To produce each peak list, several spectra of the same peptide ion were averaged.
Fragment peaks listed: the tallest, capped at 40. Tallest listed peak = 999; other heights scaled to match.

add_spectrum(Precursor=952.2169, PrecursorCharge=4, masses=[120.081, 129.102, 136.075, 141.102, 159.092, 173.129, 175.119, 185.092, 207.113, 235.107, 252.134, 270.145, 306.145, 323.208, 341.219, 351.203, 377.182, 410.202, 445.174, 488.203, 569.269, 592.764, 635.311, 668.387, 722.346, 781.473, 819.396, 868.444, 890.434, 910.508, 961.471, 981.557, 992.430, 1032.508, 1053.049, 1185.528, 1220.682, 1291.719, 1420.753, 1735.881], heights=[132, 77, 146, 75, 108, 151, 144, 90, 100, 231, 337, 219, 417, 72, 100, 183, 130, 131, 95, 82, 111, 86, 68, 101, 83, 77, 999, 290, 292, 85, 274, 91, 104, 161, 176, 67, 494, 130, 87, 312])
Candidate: AYAAPMMQQPAQSNAAAPATVPSMEAPAAAEISGHIVR
Est. probability: 90%
Lower-ranked matches: none in contention
Elemental formula: C163H261N47O52S3
Intensity explained: 54%
Backbone bonds with an ion: 13 of 37
Source protein: Biotin carboxyl carrier protein of acetyl-CoA carboxylase (accB, P0ABD8)
Protein's organism: Escherichia coli
Matched peaks: 175.119 y1 | 668.387 y6 | 781.473 y7 | 910.508 y8 | 981.557 y9 | 1220.682 y12 | 1291.719 y13 | 1420.753 y14 | 1735.881 y17 | 868.444 y17++ | 235.107 b2 | 306.145 b3 | 377.182 b4 | 992.430 b9 | 207.113 a2 | 185.092 int(PS) | 252.134 int(PAT-H2O) | 270.145 int(PAT) | 445.174 int(PSME) | 488.203 int(PMMQ) | 569.269 int(PAQSNA) | 136.075 immonium Y

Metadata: The sample derives from Escherichia coli. Fragmentation was carried out by HCD.